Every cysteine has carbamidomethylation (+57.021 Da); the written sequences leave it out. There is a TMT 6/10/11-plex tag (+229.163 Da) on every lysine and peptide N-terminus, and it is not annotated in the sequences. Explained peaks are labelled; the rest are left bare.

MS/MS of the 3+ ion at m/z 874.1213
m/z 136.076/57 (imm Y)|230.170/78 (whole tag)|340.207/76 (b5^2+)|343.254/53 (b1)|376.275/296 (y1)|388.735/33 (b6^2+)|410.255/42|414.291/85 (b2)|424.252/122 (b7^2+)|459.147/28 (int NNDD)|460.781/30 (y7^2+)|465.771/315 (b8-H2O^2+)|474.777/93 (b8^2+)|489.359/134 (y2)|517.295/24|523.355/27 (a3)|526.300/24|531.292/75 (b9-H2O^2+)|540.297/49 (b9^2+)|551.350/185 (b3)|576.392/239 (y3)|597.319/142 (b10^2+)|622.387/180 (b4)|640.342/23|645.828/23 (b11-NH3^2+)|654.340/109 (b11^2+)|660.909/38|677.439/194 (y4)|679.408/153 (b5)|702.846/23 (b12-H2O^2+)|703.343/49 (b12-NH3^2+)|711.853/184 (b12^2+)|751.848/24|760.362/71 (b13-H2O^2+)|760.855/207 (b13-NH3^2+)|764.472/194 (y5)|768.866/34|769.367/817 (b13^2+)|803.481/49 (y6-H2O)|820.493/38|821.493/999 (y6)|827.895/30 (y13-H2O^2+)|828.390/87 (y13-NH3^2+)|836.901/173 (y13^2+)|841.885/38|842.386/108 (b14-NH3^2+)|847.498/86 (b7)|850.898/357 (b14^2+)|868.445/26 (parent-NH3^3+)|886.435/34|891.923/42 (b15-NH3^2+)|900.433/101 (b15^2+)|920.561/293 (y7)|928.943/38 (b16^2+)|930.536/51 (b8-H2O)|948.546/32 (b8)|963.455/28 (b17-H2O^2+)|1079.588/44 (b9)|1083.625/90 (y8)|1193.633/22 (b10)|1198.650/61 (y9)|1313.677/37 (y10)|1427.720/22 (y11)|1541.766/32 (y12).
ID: IAHAGPATMNNDDYVGSTSLK, probability 0.99
Elemental formula: C107[13C]8H184N28[15N]2O37S
Error: +2.0 ppm
Share of listed intensity explained: 96%

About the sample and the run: Sample from Oceanidesulfovibrio marinus. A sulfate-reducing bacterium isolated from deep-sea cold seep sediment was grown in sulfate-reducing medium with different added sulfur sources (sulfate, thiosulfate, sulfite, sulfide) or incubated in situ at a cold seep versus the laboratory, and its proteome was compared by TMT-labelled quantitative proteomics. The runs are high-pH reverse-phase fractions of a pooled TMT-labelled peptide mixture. The peptides come from proteins digested with trypsin. Instrument = Q Exactive Plus; fragmentation = HCD.